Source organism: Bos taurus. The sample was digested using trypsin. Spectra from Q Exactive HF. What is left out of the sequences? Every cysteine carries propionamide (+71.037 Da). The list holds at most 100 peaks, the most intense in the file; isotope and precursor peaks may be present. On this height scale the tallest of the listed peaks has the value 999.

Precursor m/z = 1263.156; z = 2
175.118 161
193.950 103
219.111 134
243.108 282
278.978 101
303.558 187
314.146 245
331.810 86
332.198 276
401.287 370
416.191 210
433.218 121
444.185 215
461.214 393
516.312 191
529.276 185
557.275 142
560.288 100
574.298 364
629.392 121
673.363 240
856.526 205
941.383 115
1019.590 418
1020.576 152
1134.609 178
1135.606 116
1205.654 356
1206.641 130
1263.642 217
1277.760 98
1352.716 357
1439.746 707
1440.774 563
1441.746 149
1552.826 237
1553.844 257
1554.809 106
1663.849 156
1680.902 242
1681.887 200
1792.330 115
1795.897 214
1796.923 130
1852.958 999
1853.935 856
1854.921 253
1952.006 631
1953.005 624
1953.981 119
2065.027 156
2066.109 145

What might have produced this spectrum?
GGQAFIVGDQISFADYNLLDLLR
Reliability: almost certain

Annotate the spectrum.
y16 (1852.958); y12 (1439.746); y17 (1952.006); y17 M+1 (1953.005); y8 (1019.590); b5 (461.214); y3 (401.287); b6 (574.298); y11 (1352.716); y10 (1205.654); b3 (243.108); internal AFI (332.198); b4 (314.146); y14 (1680.902); b7 (673.363); y13 (1552.826); b5-NH3 (444.185); y15 (1795.897); y7 (856.526); y4 (516.312); y9 (1134.609); y1 (175.118); y14-NH3 (1663.849); b6-NH3 (557.275); internal AF (219.111); a5 (433.218); y5 (629.392); y9 M+1 (1135.606)

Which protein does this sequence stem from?
Glutathione S-transferase P (GSTP1, P28801), residues 139 to 161; number of other genes with the same peptide: 1.

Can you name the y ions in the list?
y1, y3, y4, y5, y7, y8, y9, y10, y11, y12, y13, y14, y15, y16 and y17.

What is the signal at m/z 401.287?
The peak at m/z 401.287 belongs to y3, i.e. the last 3 residues (LLR), charge 1+.

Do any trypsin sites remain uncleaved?
None present.